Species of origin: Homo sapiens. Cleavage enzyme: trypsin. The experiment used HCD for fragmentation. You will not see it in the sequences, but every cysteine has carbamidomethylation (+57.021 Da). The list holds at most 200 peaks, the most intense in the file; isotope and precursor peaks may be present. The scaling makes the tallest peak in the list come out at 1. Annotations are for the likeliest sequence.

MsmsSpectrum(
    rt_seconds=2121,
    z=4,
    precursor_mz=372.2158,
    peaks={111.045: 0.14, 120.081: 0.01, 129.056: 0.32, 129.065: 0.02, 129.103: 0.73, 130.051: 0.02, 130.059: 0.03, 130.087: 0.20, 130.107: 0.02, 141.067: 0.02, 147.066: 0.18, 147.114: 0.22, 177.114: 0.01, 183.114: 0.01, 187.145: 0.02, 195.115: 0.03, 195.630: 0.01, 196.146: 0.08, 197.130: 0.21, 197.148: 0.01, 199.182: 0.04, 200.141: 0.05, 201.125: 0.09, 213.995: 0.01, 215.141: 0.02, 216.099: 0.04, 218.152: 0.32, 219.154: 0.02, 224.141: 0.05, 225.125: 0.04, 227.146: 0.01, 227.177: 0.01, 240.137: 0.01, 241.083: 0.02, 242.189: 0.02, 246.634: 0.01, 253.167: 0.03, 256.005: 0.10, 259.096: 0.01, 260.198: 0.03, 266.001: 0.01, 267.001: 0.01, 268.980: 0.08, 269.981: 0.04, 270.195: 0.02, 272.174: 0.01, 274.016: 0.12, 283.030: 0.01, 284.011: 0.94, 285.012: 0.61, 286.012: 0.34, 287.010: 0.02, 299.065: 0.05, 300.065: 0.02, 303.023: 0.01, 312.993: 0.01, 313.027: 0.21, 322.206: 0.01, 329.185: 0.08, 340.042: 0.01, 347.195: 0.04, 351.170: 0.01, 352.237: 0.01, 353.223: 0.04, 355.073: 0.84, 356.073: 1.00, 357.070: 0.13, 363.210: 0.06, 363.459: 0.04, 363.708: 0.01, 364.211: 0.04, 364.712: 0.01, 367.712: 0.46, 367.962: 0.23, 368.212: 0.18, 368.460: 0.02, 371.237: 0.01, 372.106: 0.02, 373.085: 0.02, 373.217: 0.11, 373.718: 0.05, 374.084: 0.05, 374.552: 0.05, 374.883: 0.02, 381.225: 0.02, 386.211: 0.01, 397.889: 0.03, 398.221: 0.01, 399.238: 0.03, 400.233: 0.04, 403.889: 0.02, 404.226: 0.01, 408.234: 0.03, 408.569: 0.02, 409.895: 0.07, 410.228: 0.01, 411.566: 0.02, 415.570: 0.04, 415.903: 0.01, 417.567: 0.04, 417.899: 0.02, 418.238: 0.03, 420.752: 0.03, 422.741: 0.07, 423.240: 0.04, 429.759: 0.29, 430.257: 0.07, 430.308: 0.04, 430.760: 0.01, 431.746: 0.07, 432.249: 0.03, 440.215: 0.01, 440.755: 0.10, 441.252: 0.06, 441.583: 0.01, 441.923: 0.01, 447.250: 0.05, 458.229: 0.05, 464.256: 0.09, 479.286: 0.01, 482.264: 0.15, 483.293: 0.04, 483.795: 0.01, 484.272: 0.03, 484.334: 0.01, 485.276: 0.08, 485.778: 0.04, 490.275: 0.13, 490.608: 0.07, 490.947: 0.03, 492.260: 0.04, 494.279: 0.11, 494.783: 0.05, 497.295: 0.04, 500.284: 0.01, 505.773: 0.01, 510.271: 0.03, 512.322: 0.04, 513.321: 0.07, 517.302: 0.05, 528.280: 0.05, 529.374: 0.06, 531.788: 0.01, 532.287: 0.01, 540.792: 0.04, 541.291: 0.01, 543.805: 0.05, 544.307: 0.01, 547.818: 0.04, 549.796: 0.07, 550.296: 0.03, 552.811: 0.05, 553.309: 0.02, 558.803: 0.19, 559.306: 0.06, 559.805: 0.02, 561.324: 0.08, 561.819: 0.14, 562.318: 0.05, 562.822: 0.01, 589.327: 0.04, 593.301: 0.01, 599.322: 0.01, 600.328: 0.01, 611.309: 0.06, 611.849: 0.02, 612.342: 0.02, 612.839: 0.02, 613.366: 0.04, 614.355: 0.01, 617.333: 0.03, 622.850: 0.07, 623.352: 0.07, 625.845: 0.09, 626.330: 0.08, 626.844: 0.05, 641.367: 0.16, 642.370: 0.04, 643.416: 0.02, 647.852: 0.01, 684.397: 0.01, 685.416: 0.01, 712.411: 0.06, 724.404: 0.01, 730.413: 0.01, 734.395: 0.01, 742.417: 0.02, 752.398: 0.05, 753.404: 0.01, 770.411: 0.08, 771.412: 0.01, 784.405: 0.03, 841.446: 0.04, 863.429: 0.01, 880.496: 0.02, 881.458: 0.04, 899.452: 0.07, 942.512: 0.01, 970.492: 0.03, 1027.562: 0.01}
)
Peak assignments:
m/z 129.10: y1-H2O
m/z 367.71: p-H2O⁴⁺
m/z 218.15: y2
m/z 429.76: y7²⁺
m/z 367.96: p-NH3⁴⁺
m/z 147.11: y1
m/z 130.09: y1-NH3
m/z 558.80: y9²⁺
m/z 368.21: p-NH3⁴⁺ isotope
m/z 482.26: b4-NH3
m/z 561.82: b9-NH3²⁺
m/z 494.28: y8²⁺
m/z 440.76: b7-NH3²⁺
m/z 625.85: b10-H2O²⁺
m/z 201.13: y2-NH3
m/z 329.19: y3-H2O
m/z 626.33: b10-NH3²⁺
m/z 485.28: y8-H2O²⁺
m/z 561.32: b9-H2O²⁺
m/z 430.26: y7²⁺ isotope
m/z 622.85: y10²⁺
m/z 623.35: y10²⁺ isotope
m/z 549.80: y9-H2O²⁺
m/z 611.31: b5-NH3
m/z 441.25: b7-NH3²⁺ isotope
m/z 559.31: y9²⁺ isotope
m/z 200.14: y2-H2O
m/z 528.28: internal EELR
m/z 494.78: y8²⁺ isotope
m/z 447.25: b11³⁺
m/z 562.32: b9-NH3²⁺ isotope
m/z 224.14: b2-H2O
m/z 458.23: y4-H2O
m/z 225.13: b2-NH3
m/z 353.22: b3-NH3
m/z 347.20: y3
m/z 512.32: internal ELRL
m/z 415.57: y10³⁺
m/z 485.78: y8-H2O²⁺ isotope
m/z 497.30: b8-NH3²⁺
m/z 589.33: y5
m/z 550.30: y9-H2O²⁺ isotope
m/z 399.24: internal ELR
m/z 420.75: y7-H2O²⁺
m/z 368.46: p-NH3⁴⁺ 2nd isotope
m/z 559.81: y9²⁺ 2nd isotope
m/z 381.23: internal ELR-H2O
m/z 880.50: b7-NH3
m/z 219.15: y2 isotope
m/z 415.90: y10³⁺ isotope
m/z 430.76: y7²⁺ 2nd isotope
m/z 177.11: b3-NH3²⁺
m/z 562.82: b9-NH3²⁺ 2nd isotope
m/z 352.24: b3-H2O
Candidates, best first: {"QLKEELRLEEAK": "high"}
Theoretical neutral mass: 1484.8199 Da | Intensity explained: 36% | From protein: Transcriptional repressor p66-alpha (GATAD2A, Q86YP4) | Protein's organism: Homo sapiens | Neutral mass: 1484.834 Da | Order not fixed by the main ion series: Q1-L2, L6-R7, L8-E9